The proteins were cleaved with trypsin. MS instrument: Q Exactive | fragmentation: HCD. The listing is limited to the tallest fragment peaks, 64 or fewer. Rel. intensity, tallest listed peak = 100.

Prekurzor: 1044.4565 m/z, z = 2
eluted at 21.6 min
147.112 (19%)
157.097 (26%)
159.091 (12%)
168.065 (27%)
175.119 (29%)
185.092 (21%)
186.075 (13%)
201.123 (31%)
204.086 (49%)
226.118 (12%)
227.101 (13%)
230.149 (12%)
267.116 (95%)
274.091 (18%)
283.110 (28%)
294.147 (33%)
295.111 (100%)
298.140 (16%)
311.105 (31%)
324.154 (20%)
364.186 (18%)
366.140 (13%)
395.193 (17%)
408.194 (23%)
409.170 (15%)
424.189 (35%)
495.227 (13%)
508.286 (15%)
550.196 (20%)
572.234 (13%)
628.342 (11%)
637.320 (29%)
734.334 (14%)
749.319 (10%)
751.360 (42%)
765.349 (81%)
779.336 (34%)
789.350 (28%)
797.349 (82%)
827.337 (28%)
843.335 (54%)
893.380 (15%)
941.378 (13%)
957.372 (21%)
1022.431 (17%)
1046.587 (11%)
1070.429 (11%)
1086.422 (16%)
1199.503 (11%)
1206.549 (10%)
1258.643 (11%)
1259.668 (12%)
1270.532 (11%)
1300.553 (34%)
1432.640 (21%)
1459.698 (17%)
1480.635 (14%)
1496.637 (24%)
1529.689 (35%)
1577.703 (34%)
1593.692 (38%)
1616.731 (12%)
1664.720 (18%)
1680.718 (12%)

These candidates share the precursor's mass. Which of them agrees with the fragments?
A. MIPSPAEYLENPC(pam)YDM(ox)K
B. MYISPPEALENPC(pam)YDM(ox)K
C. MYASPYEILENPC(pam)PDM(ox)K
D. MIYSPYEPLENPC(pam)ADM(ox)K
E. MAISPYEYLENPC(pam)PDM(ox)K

B: MYISPPEALENPC(pam)YDM(ox)K. b and y ions matched to peaks: 8 for A, 16 for B, 4 for C, 9 for D and 3 for E.

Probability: 0.99
Peak identities: 295.111 b2+, 267.116 a2+, 797.349 y13++, 765.349 y13-CH4SO++, 843.335 y6+, 1593.692 y13+, 1529.689 y13-CH4SO+, 779.336 y6-CH4SO+, 294.147 y2+, 637.320 int. PPEALE, 1496.637 y12+, 408.194 b3+, 957.372 y7+, 1432.640 y12-CH4SO+, 550.196 int. PC(pam)YD, 324.154 int. PPE, 147.112 y1+, 364.186 int. YIS, 395.193 int. PPEA, 298.140 int. PEA, 1086.422 y8+, 893.380 y7-CH4SO+, 409.170 y3+, 572.234 y4+, 495.227 b4+, 1680.718 y14+, 230.149 y2-CH4SO+, 1616.731 y14-CH4SO+, 1199.503 y9+, 1270.532 y10+, 1206.549 y10-CH4SO+